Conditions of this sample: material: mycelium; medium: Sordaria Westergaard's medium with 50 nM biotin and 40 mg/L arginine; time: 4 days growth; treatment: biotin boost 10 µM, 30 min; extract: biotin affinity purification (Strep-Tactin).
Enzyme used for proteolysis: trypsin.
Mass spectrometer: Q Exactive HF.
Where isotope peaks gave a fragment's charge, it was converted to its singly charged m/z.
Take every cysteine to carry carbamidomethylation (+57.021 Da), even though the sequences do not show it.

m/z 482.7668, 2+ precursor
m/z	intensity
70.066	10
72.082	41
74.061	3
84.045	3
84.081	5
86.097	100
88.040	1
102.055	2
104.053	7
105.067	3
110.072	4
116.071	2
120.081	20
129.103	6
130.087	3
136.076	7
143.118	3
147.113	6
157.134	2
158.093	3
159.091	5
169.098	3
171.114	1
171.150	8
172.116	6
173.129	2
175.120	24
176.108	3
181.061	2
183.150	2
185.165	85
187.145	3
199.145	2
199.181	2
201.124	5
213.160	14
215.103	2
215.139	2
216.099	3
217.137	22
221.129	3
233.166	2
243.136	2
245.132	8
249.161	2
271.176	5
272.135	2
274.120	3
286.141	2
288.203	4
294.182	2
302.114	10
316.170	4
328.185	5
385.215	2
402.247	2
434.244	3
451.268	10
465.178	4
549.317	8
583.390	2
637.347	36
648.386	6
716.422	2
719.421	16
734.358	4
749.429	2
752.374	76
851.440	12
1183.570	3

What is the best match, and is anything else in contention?
LVDWYLR, firm

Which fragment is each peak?
175.120 -> y1, 288.203 -> y2, 451.268 -> y3, 637.347 -> y4, 752.374 -> y5, 851.440 -> y6, 213.160 -> b2, 328.185 -> b3, 158.093 -> y1-NH3, 271.176 -> y2-NH3, 434.244 -> y3-NH3, 734.358 -> y5-H2O, 185.165 -> a2, 215.103 -> int. VD, 274.120 -> int. DW-CO, 302.114 -> int. DW, 465.178 -> int. DWY, 72.082 -> immonium V, 86.097 -> immonium L/I, 88.040 -> immonium D, 136.076 -> immonium Y, 159.091 -> immonium W

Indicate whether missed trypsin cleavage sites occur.
No, none.

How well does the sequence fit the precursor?
We calculate m/z 482.7662, so the error is +1.3 ppm.

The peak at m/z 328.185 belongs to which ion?
You are looking at b3 at m/z 328.185, which corresponds to the first 3 residues (LVD), charge 1+.

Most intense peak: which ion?
Ion: immonium L/I. m/z: 86.097. Corresponds to the immonium ion of leucine or isoleucine.